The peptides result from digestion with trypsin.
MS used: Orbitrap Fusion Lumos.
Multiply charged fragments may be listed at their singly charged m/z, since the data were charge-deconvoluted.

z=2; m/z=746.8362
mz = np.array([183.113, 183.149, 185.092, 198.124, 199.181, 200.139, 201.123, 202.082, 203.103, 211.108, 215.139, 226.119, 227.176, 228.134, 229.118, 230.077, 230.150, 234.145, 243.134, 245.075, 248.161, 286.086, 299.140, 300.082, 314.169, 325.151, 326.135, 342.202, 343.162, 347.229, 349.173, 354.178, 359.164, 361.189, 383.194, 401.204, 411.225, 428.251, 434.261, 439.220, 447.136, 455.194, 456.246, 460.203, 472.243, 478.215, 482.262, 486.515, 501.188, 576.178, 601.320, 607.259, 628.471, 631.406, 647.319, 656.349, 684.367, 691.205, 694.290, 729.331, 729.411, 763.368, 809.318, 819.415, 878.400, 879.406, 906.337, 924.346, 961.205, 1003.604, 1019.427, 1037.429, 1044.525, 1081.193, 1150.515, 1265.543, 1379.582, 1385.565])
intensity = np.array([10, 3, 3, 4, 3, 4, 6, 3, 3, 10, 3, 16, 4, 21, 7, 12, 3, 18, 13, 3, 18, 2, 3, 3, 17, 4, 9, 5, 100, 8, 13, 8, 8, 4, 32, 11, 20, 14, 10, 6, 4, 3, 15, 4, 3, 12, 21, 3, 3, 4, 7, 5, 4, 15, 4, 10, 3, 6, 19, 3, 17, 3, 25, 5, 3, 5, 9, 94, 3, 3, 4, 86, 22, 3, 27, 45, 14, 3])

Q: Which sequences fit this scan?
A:
  INDLIDDSEEDSK (99%)

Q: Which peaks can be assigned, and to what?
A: 199.181 is int LI-28, 200.139 is a2, 201.123 is int DL-28, 202.082 is int ND-28, 211.108 is b2-17, 227.176 is int LI, 228.134 is b2, 229.118 is int DL, 230.077 is int ND, 234.145 is y2, 245.075 is int ED, 325.151 is b3-18, 326.135 is b3-17, 342.202 is int DLI, 343.162 is b3, 349.173 is y3, 428.251 is a4, 439.220 is b4-17, 447.136 is int DDSE, 456.246 is b4, 460.203 is y4-18, 478.215 is y4, 607.259 is y5, 694.290 is y6, 809.318 is y7, 906.337 is y8-18, 924.346 is y8, 1019.427 is y9-18, 1037.429 is y9, 1150.515 is y10, 1265.543 is y11, 1379.582 is y12

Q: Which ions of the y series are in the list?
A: y2, y3, y4, y5, y6, y7, y8, y9, y10, y11 and y12.

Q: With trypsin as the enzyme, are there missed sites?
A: None.

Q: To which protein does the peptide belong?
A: Elongator complex protein 2 (ELP2, P42935), residues 237 to 249.